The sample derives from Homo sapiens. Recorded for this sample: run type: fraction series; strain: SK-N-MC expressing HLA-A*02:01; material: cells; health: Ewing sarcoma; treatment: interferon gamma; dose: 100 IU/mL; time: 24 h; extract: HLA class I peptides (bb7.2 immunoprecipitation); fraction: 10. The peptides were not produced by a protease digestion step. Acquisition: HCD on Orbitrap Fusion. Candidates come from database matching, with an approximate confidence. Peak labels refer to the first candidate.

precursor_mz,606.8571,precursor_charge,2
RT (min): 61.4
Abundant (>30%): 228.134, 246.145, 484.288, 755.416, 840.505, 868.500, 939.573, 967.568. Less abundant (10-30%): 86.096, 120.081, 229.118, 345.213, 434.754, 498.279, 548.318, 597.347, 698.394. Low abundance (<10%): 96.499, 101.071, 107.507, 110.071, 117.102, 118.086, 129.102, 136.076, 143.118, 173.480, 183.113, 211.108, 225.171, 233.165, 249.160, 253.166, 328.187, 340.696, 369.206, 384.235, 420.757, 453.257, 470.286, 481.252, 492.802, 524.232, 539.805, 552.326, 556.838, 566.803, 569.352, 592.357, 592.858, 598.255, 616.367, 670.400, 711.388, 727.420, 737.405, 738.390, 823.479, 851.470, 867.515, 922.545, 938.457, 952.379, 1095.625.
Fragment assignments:
86.096: imm(L/I)
101.071: imm(Q)
118.086: y1
228.134: y2-H2O
229.118: y2-NH3
246.145: y2
253.166: b2-NH3
328.187: y3-NH3
340.696: b6-H2O++
345.213: y3
369.206: b7-H2O++
384.235: b3
434.754: b8++
470.286: a4
481.252: b4-NH3
484.288: b9++
498.279: b4
539.805: b10-NH3++
548.318: b10++
569.352: a5
597.347: b5
616.367: y6
670.400: a6
698.394: b6
727.420: a7
737.405: b7-H2O
738.390: b7-NH3
755.416: b7
840.505: a8
851.470: b8-NH3
868.500: b8
939.573: a9
967.568: b9
1095.625: b10
Likeliest peptide: RLNNVTGIVQV 99%
PTMs: none; Chemical formula: C52H93N17O16; Intensity explained: 85%; Species: Homo sapiens; Precursor neutral mass: 1211.700 Da